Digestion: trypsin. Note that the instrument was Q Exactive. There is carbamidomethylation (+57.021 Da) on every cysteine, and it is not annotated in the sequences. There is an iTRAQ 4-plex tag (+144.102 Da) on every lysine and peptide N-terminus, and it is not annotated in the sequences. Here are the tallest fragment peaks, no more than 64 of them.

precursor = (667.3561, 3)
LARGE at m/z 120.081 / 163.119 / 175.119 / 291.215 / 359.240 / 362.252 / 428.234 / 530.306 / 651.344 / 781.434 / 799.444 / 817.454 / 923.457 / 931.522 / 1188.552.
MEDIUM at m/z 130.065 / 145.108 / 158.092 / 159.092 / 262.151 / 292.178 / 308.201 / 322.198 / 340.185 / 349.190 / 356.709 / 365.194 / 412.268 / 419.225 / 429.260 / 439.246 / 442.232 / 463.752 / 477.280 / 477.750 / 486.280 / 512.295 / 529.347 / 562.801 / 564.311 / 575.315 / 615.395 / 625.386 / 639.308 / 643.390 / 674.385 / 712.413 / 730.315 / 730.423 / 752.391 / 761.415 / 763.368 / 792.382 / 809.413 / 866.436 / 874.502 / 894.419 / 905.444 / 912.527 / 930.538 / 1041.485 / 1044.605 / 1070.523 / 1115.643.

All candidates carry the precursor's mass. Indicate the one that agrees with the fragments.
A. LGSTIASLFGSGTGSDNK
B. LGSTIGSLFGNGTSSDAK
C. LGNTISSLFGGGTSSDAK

C
The matched b and y ions number 1 for A, 8 for B and 16 for C.

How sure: almost certain, 99%
Annotated peaks: 362.252 y2; 799.444 b7-H2O; 530.306 b4; 120.081 immonium F; 923.457 y9; 651.344 y5; 291.215 y1; 817.454 b7; 564.311 y4; 643.390 b5; 712.413 b6-H2O; 912.527 b8-H2O; 512.295 b4-H2O; 477.280 y3; 730.423 b6; 866.436 y8; 145.108 whole tag; 905.444 y9-H2O; 930.538 b8; 429.260 b3; 809.413 y7; 752.391 y6; 1070.523 y10; 625.386 b5-H2O; 792.382 y7-NH3; 615.395 a5